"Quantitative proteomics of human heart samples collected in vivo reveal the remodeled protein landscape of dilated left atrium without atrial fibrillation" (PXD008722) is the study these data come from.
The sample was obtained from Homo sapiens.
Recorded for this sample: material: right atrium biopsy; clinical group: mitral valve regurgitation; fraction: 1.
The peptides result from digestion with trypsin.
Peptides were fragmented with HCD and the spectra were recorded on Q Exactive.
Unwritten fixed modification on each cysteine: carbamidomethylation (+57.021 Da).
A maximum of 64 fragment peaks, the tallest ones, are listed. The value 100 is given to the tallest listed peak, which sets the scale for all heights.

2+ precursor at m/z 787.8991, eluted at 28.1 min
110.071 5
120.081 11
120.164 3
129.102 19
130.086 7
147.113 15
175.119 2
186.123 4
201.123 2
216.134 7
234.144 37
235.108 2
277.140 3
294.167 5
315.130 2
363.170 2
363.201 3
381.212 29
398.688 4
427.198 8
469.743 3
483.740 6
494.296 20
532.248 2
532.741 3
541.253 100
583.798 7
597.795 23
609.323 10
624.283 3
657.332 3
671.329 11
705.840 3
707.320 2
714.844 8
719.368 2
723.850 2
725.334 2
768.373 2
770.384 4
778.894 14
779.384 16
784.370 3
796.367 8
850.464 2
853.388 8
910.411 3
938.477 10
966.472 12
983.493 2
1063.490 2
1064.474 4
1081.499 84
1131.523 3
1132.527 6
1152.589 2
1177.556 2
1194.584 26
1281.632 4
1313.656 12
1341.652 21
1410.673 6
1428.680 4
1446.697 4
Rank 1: HRESNTAGIDIFSK (prob. 99%)
Modifications: none | Calculated mass: 1573.7849 Da | Mass error: -0.8 ppm | Bonds covered: 12 of 13 | Protein: Chloride intracellular channel protein 5 (CLIC5, Q9NZA1) | Location: 267-280 | Organism: Homo sapiens | Neutral mass: 1573.784 Da | Residues whose order the peaks leave open: S4-N5
Peak annotations: 147.113: y1 +K, 234.144: y2 +S, 381.212: y3 +F, 494.296: y4 +I, 609.323: y5 +D, 850.464: y8 +AGI, 1152.589: y11 +SNT, 1281.632: y12 +E, 719.368: y13 2+ +R, 294.167: b2 +HR, 624.283: b5 +ESN, 725.334: b6 +T, 796.367: b7 +A, 398.688: b7 2+, 853.388: b8 +G, 427.198: b8 2+, 966.472: b9 +I, 483.740: b9 2+, 1081.499: b10 +D, 541.253: b10 2+, 1194.584: b11 +I, 597.795: b11 2+, 1341.652: b12 +F, 671.329: b12 2+, 1428.680: b13 +S, 714.844: b13 2+, 129.102: y1-H2O, 130.086: y1-NH3, 216.134: y2-H2O, 363.201: y3-H2O, 277.140: b2-NH3, 707.320: b6-H2O, 1063.490: b10-H2O, 1064.474: b10-NH3, 532.248: b10-H2O 2+, 532.741: b10-NH3 2+, 1177.556: b11-NH3, 1410.673: b13-H2O, 705.840: b13-H2O 2+, 768.373: a7, 938.477: a9, 1313.656: a12, 778.894: parent-H2O 2+, 779.384: parent-NH3 2+, 235.108: internal FS, 110.071: imm. H, 120.081: imm. F